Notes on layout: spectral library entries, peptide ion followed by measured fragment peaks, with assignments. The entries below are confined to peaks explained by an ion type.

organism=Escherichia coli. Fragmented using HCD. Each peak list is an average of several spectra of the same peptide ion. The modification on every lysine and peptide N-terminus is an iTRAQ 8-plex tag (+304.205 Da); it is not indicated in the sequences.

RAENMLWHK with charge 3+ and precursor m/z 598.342
m/z 1205.642, Int. 12 <b7>
m/z 1177.648, Int. 16 <a7>
m/z 1019.565, Int. 24 <b6>
m/z 1002.534, Int. 5 <b6-NH3>
m/z 991.569, Int. 19 <a6>
m/z 906.479, Int. 18 <b5>
m/z 889.453, Int. 6 <b5-NH3>
m/z 878.483, Int. 13 <a5>
m/z 775.443, Int. 16 <b4>
m/z 774.458, Int. 10 <y3>
m/z 758.412, Int. 7 <b4-NH3>
m/z 603.327, Int. 5 <b7 2+>
m/z 592.670, Int. 5 <p-NH3 3+>
m/z 588.379, Int. 30 <y2>
m/z 510.286, Int. 23 <b6 2+>
m/z 453.743, Int. 35 <b5 2+>
m/z 451.318, Int. 63 <y1>
m/z 388.223, Int. 24 <b4 2+>
m/z 387.731, Int. 7 <y3 2+>
m/z 379.219, Int. 7 <b4-H2O 2+>
m/z 324.148, Int. 7 <internal-WH>
m/z 305.211, Int. 18 <tag ion>
m/z 294.692, Int. 43 <y2 2+>
m/z 159.093, Int. 68 <imm. W>
m/z 110.072, Int. 100 <imm. H>
m/z 104.054, Int. 14 <imm. M>
Match confidence: 0.99

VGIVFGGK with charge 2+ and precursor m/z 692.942
m/z 981.611, Int. 35 <y7>
m/z 820.532, Int. 11 <b5>
m/z 811.505, Int. 23 <y5>
m/z 712.434, Int. 36 <y4>
m/z 673.459, Int. 34 <b4>
m/z 574.389, Int. 55 <b3>
m/z 565.363, Int. 32 <y3>
m/z 546.395, Int. 26 <a3>
m/z 508.343, Int. 16 <y2>
m/z 461.304, Int. 71 <b2>
m/z 451.319, Int. 47 <y1>
m/z 406.260, Int. 7 <y5 2+>
m/z 404.282, Int. 100 <b1>
m/z 376.288, Int. 21 <a1>
m/z 305.212, Int. 54 <tag ion>
Match confidence: 0.99

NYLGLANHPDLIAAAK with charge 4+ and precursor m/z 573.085
m/z 1050.594, Int. 15 <b7>
m/z 813.455, Int. 12 <b12 2+>
m/z 756.913, Int. 30 <b11 2+>
m/z 752.429, Int. 10 <b4>
m/z 700.372, Int. 49 <b10 2+>
m/z 695.405, Int. 34 <b3>
m/z 664.437, Int. 10 <y4>
m/z 594.832, Int. 9 <b8 2+ M+1>
m/z 594.322, Int. 10 <b8 2+>
m/z 593.397, Int. 14 <y3>
m/z 582.325, Int. 29 <b2>
m/z 554.325, Int. 9 <a2>
m/z 522.356, Int. 38 <y2>
m/z 451.319, Int. 100 <y1>
m/z 419.255, Int. 32 <b1>
m/z 326.173, Int. 11 <internal-PDL>
m/z 305.212, Int. 21 <tag ion>
m/z 261.681, Int. 8 <y2 2+>
m/z 213.089, Int. 14 <internal-PD>
m/z 143.083, Int. 14 <internal-AA>
m/z 136.077, Int. 84 <imm. Y>
m/z 110.072, Int. 70 <imm. H>
Match confidence: 0.99